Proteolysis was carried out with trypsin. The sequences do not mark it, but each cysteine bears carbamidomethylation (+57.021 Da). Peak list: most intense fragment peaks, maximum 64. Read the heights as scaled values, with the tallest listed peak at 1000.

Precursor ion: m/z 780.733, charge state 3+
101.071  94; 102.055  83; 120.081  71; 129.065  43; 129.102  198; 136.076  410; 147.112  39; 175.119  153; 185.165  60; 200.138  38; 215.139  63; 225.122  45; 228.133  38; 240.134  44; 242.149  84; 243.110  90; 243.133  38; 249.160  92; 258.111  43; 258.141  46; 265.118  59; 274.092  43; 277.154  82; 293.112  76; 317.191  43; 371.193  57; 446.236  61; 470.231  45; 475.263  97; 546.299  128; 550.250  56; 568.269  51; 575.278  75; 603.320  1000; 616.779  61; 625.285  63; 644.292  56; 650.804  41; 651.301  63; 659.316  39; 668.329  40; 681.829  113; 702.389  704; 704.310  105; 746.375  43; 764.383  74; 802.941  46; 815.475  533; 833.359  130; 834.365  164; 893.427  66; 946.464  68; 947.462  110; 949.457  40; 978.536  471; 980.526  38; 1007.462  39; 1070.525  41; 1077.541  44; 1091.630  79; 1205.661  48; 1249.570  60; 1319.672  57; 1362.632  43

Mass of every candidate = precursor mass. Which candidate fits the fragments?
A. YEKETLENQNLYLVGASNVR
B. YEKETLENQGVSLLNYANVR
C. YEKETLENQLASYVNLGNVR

YEKETLENQNLYLVGASNVR, choice A.

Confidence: firm
Peak identities:
ion	m/z
Q immonium	101.071
E immonium	102.055
internal GA	129.065
Y immonium	136.076
y1	175.119
internal NL-CO	200.138
internal TL	215.139
internal LE-H2O	225.122
internal NL	228.133
internal NQ	243.110
internal LE	243.133
internal LY-CO	249.160
a2	265.118
internal LY	277.154
b2	293.112
y4	475.263
y5	546.299
b4	550.250
b9^2+	568.269
y6	603.320
b10-NH3^2+	616.779
b10^2+	625.285
b5	651.301
b11^2+	681.829
y7	702.389
b6-H2O	746.375
b6	764.383
y8	815.475
b7	893.427
y9	978.536
b8	1007.462
y10	1091.630
y11	1205.661
b10	1249.570